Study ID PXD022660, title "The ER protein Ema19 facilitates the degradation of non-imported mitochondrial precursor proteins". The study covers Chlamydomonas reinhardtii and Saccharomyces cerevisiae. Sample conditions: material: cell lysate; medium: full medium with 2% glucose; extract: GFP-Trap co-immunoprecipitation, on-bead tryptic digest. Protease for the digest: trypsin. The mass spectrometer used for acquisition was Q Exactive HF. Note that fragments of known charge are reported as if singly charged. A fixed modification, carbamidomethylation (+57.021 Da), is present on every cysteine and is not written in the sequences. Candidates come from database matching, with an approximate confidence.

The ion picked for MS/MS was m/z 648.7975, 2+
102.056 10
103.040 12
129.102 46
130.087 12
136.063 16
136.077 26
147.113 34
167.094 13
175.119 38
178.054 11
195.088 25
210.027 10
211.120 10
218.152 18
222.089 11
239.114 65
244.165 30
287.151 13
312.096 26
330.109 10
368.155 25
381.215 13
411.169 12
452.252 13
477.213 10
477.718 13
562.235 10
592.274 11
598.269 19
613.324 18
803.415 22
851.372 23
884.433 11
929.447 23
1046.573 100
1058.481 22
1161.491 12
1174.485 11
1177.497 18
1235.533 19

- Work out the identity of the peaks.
  b2+ 239.114; y1-H2O+ 129.102; y1+ 147.113; immonium Y 136.077; b3+ 368.155; y8+ 929.447; y9+ 1058.481; y10++ 598.269; y2+ 218.152; y4+ 452.252; y3+ 381.215; y1-NH3+ 130.087; immonium E 102.056; a2+ 211.120

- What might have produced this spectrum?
  THEYQADAYAK
Reliability: 0.99

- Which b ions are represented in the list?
  b2 and b3.

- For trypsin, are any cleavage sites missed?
  None present.

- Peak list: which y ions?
  y1, y2, y3, y4, y8, y9 and y10.